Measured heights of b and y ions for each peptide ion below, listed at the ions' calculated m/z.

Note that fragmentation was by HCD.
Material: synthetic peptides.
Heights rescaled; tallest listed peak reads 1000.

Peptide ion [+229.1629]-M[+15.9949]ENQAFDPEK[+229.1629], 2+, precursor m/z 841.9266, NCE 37
376.276 = 220 y1
377.206 = 20 b1
505.318 = 30 y2
506.248 = 10 b2
602.371 = 1000 y3
620.291 = 10 b3
717.398 = 50 y4
748.350 = 20 b4
819.387 = 20 b5
864.466 = 60 y5
935.504 = 40 y6
1063.562 = 10 y7
1081.482 = 50 b7
1177.605 = 20 y8
1306.648 = 20 y9

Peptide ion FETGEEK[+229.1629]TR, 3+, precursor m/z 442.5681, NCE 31
175.119 = 40 y1
277.118 = 100 b2
317.216 = 40 y3 2+
381.737 = 60 y4 2+
446.258 = 30 y5 2+
474.769 = 180 y6 2+
525.293 = 1000 y7 2+
589.814 = 330 y8 2+

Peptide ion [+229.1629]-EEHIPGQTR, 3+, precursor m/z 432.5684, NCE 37
175.119 = 80 y1
276.167 = 20 y2
279.653 = 90 y5 2+
313.161 = 150 b3 2+
359.213 = 140 b1
404.225 = 30 y3
461.247 = 260 y4
488.255 = 790 b2
558.299 = 1000 y5
625.314 = 520 b3
671.383 = 30 y6
738.398 = 20 b4

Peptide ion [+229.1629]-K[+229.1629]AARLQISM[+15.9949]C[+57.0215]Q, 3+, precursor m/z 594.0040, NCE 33
147.076 = 750 y1
294.218 = 100 b1 2+
307.107 = 660 y2
443.305 = 140 b4 2+
454.142 = 70 y3
563.877 = 490 b6 2+
620.419 = 340 b7 2+
663.935 = 1000 b8 2+
737.452 = 830 b9 2+
817.468 = 340 b10 2+

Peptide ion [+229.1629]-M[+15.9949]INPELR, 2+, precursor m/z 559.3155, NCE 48
175.119 = 930 y1
288.203 = 1000 y2
377.206 = 100 b1
417.246 = 10 y3
490.290 = 30 b2
514.298 = 130 y4
604.333 = 50 b3
628.341 = 40 y5
741.425 = 70 y6

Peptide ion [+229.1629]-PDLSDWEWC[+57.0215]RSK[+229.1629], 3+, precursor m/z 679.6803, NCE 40
310.208 = 20 y3 2+
376.276 = 520 y1
390.223 = 20 y4 2+
442.250 = 690 b2
463.308 = 370 y2
483.263 = 310 y5 2+
547.784 = 20 y6 2+
555.334 = 140 b3
619.409 = 50 y3
640.824 = 690 y7 2+
642.366 = 110 b4
698.337 = 30 y8 2+
741.854 = 80 y9 2+
757.393 = 1000 b5
779.440 = 70 y4
798.396 = 250 y10 2+
855.909 = 40 y11 2+
943.472 = 190 b6
965.519 = 90 y5
1072.515 = 290 b7
1094.561 = 80 y6
1280.641 = 80 y7
1482.700 = 40 y9

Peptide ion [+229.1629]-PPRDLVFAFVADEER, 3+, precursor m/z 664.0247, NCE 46
175.119 = 1000 y1
290.692 = 50 b3 2+
304.162 = 550 y2
327.223 = 40 b1
348.206 = 670 b4 2+
404.748 = 90 b5 2+
433.204 = 510 y3
454.282 = 120 b6 2+
527.816 = 280 b7 2+
548.231 = 80 y4
563.335 = 370 b8 2+
580.377 = 30 b3
619.268 = 230 y5
636.869 = 160 b9 2+
686.403 = 40 b10 2+
695.404 = 60 b4
718.337 = 150 y6
779.435 = 50 b12 2+
808.488 = 40 b5
865.405 = 120 y7
907.556 = 40 b6
936.442 = 120 y8
1054.625 = 50 b7
1083.510 = 90 y9
1125.662 = 50 b8
1182.579 = 30 y10

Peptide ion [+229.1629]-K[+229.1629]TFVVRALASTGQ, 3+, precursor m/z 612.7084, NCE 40
147.076 = 1000 y1
204.098 = 755 y2
294.218 = 170 b1 2+
305.146 = 94 y3
344.742 = 189 b2 2+
418.276 = 453 b3 2+
467.810 = 547 b4 2+
517.344 = 377 b5 2+
595.395 = 340 b6 2+
630.913 = 113 b7 2+
687.455 = 264 b8 2+
722.974 = 302 b9 2+
766.490 = 377 b10 2+
817.014 = 189 b11 2+
845.524 = 264 b12 2+
902.505 = 94 y9
934.613 = 57 b4
1001.574 = 113 y10
1033.681 = 57 b5
1148.642 = 94 y11
1249.690 = 151 y12

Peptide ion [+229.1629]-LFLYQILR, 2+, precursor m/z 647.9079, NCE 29
175.119 = 800 y1
343.254 = 620 b1
490.323 = 250 b2
529.346 = 60 y4
603.407 = 390 b3
692.409 = 200 y5
766.470 = 280 b4
805.493 = 230 y6
894.529 = 670 b5
952.561 = 1000 y7
1007.613 = 560 b6
1120.697 = 480 b7

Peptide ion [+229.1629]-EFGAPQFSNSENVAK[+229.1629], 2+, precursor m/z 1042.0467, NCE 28
359.213 = 250 b1
376.276 = 250 y1
447.313 = 250 y2
506.281 = 125 b2
563.303 = 250 b3
634.340 = 1000 b4
660.424 = 125 y4
725.380 = 125 y11 2+
1006.520 = 125 b7
1077.574 = 250 y8
1449.754 = 625 y11

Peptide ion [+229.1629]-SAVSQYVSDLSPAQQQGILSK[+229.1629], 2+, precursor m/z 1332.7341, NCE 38
317.202 = 330 b1
376.276 = 780 y1
388.239 = 800 b2
463.308 = 830 y2
487.308 = 930 b3
574.340 = 500 b4
576.392 = 810 y3
689.476 = 160 y4
702.398 = 920 b5
746.497 = 600 y5
865.462 = 1000 b6
874.556 = 380 y6
964.530 = 600 b7
1002.615 = 280 y7
1051.562 = 160 b8
1130.673 = 150 y8
1166.589 = 750 b9
1201.710 = 210 y9
1279.673 = 290 b10
1298.763 = 530 y10
1366.705 = 270 b11
1385.795 = 160 y11
1498.879 = 80 y12
1534.795 = 40 b13
1662.854 = 30 b14
1700.938 = 60 y14